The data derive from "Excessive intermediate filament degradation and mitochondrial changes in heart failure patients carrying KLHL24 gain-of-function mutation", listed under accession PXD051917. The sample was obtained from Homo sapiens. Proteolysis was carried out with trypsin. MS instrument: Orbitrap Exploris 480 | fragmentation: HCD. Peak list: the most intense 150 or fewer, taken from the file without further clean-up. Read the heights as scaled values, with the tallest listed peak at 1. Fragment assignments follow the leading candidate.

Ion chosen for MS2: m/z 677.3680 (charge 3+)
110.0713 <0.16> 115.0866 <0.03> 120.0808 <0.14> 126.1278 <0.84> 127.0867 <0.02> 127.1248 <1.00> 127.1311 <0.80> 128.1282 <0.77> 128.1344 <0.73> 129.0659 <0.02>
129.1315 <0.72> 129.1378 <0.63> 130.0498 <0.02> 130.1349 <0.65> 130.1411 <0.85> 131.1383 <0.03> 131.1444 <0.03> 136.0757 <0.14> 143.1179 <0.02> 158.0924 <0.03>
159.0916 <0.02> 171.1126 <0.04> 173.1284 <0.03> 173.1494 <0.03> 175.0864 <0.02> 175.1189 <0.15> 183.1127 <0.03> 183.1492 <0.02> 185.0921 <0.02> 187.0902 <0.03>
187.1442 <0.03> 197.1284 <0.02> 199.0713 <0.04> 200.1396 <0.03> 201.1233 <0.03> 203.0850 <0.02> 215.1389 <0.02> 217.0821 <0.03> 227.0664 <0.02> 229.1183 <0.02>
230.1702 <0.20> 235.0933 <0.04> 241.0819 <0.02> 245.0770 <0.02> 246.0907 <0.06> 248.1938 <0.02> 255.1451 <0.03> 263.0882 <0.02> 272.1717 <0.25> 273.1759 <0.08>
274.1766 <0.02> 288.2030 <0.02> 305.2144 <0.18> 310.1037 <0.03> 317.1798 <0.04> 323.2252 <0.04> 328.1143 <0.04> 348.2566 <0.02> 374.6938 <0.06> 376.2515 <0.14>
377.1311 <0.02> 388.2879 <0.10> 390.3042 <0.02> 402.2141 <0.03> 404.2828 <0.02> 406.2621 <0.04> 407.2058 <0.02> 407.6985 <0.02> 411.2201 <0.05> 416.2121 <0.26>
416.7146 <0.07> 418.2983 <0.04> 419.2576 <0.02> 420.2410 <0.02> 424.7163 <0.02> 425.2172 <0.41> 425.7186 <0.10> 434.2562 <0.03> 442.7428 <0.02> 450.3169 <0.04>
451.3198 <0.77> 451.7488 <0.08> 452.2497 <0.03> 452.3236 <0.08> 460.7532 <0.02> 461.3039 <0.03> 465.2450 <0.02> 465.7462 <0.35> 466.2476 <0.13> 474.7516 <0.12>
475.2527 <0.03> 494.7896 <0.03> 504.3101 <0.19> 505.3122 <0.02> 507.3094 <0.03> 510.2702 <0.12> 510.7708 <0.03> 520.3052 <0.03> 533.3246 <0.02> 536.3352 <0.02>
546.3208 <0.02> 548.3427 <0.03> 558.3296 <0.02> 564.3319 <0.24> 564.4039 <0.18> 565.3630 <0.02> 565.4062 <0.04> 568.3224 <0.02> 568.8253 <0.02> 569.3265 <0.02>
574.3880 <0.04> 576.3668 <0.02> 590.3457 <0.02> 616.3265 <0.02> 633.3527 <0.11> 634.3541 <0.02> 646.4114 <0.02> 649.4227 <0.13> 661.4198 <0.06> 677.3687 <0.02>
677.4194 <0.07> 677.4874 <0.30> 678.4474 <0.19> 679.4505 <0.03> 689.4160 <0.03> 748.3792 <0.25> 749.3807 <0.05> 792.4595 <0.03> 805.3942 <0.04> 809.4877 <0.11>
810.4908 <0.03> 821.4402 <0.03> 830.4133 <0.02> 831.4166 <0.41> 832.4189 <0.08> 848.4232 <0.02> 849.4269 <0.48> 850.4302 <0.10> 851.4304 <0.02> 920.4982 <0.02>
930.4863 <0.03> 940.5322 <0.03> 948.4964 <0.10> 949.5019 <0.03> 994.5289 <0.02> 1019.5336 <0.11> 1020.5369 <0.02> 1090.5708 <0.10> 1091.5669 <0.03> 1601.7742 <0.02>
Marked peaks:
  451.3198 y1
  564.4039 y2
  809.4877 y4
  940.5322 y5
  376.2515 b1
  504.3101 b2
  633.3527 b3
  748.3792 b4
  849.4269 b5
  948.4964 b6
  1019.5336 b7
  1090.5708 b8
  661.4198 y3-NH3
  792.4595 y4-NH3
  616.3265 b3-NH3
  831.4166 b5-H2O
  930.4863 b6-H2O
  348.2566 a1
  920.4982 a6
  677.3687 prec^3+
  377.1311 int(MMN)
  305.2144 intact tag
  126.1278 reporter ion
  127.1248 reporter ion
  127.1311 reporter ion
  128.1282 reporter ion
  128.1344 reporter ion
  129.1315 reporter ion
  129.1378 reporter ion
  130.1349 reporter ion
  130.1411 reporter ion
  131.1383 reporter ion
  131.1444 reporter ion
  452.3236 y1 M+1
  505.3122 b2 M+1
  565.4062 y2 M+1
  634.3541 b3 M+1
  749.3807 b4 M+1
  810.4908 y4 M+1
  832.4189 b5-H2O M+1
  850.4302 b5 M+1
  851.4304 b5 M+2
  949.5019 b6 M+1
  1020.5369 b7 M+1
  1091.5669 b8 M+1
Suggested sequence: [TMTpro]-AQEDTVAAMMNIK[TMTpro]
Match confidence: high, 99%
PTMs: a TMTpro tag on the N-terminus and a TMTpro tag on K13
Chemical formula: C74[13C]14H150N18[15N]4O27S2
Theoretical neutral mass: 2029.0833 Da
Explained intensity: 65%
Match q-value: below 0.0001
Source protein: Oligophrenin-1 (OPHN1, O60890)
Protein's organism: Homo sapiens
Observed mass: 2029.082 Da
Order not fixed by the main ion series: M10-N11